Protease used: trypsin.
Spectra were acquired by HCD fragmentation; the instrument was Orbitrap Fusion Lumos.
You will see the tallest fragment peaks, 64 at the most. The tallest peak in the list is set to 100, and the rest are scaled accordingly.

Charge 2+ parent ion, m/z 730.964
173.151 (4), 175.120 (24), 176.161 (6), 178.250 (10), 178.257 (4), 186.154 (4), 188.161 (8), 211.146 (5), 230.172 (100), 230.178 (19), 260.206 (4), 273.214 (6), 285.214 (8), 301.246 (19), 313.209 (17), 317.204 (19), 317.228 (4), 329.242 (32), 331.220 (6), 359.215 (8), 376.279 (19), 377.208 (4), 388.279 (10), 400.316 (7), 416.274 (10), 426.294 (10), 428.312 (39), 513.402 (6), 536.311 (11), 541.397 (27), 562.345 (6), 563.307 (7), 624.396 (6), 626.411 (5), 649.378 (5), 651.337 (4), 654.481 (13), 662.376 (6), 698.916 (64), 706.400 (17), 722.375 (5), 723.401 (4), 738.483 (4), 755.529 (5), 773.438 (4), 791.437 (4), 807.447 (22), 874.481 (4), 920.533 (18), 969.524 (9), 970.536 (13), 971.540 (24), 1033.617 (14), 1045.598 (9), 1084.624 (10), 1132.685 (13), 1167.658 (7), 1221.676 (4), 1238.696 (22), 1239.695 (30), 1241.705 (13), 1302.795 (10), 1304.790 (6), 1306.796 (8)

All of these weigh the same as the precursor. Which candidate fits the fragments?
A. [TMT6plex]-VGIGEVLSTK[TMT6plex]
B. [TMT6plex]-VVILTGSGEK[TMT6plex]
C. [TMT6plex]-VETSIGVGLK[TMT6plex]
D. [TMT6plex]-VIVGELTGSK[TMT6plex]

B = [TMT6plex]-VVILTGSGEK[TMT6plex]. In terms of matched b and y ions, the counts are 3 for A, 13 for B, 3 for C and 5 for D.

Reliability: confident
Fragment assignments: cleaved tag (230.172), b2 (428.312), b1 (329.242), b3 (541.397), y6 (807.447), a1 (301.246), y1 (376.279), y7 (920.533), y5 (706.400), y8 (1033.617), y9 (1132.685), b4 (654.481), a2 (400.316), y3 (562.345), a3 (513.402), y4 (649.378), b5 (755.529)